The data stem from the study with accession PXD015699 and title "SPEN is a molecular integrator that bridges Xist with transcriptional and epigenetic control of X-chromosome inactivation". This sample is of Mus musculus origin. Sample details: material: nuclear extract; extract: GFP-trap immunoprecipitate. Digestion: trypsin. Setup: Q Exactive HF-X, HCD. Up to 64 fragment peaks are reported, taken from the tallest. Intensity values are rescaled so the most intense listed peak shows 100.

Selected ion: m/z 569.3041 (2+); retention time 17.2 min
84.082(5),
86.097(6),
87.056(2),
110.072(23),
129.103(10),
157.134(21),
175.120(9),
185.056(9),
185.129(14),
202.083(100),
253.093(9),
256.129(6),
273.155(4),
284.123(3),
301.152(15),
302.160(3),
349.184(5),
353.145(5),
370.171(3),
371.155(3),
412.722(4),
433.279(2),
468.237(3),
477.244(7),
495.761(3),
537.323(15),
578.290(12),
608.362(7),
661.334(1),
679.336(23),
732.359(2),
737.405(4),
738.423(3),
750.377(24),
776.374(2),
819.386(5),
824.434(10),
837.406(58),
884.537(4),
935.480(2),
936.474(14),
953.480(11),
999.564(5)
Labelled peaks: y1 (175.120), y4 (537.323), y5 (608.362), y6 (737.405), y7 (824.434), y7^2 (412.722), y8 (953.480), y8^2 (477.244), b2 (185.129), y8-18 (935.480), y8-18^2 (468.237), a2 (157.134), imm. K-17 (84.082), imm. L/I (86.097), imm. H (110.072)
Assignment: ALESEAPHKR
Confidence in the match: 0.99
Other candidates: n/a
Mods: none
Share of listed intensity explained: 30%
Bond coverage: 6 of 9
Taxon: Mus musculus
Order not fixed by the main ion series: A1-L2, P7-K9
Likely interfering peptide: SNVSATTQSSR, 2+, precursor 569.28. Ions: b2 (202.083), b3 (301.152), y3 (349.184), y5 (578.290), y6 (679.336), y7 (750.377), y8 (837.406), y9 (936.474)